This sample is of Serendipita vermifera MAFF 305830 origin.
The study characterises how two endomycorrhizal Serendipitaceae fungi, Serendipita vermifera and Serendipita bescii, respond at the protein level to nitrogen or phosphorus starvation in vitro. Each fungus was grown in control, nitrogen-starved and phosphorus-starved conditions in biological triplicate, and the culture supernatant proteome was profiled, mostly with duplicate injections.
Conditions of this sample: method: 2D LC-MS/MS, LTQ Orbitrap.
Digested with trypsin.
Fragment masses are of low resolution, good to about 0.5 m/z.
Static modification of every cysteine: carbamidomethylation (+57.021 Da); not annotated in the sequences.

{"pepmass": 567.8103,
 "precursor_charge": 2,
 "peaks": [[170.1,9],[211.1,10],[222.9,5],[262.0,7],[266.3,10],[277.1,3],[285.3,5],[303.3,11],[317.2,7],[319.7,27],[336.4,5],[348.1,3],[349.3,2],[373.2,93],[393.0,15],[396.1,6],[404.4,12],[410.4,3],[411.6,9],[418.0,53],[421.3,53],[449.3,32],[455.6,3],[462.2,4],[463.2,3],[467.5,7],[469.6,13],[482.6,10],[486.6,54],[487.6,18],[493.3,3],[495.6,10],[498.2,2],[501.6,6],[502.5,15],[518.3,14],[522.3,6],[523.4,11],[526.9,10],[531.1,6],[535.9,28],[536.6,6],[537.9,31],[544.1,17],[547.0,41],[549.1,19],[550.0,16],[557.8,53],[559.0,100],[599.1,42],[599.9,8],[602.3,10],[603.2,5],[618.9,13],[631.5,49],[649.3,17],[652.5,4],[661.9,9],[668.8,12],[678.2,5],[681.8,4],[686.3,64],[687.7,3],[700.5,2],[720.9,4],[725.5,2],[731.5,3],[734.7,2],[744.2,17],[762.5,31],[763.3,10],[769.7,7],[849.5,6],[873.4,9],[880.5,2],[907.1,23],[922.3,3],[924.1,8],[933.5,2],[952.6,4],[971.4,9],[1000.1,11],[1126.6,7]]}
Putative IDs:
  YGDLSILPTR: 99%
Modifications: none; Elemental formula: C51H83N13O16; Mass error: -1.8 ppm; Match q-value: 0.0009; Measured neutral mass: 1133.606 Da; Residues the ladder does not order: G2-L4, P8-R10
Fragment assignments:
y3	373.2
y5	599.1
y6	686.3
y9	971.4
b4	449.3
b6	649.3
b7	762.5
b5-H2O	518.3
a4	421.3
y9²⁺ or y4	486.6
p-H2O²⁺	559.0
y5 13C	599.9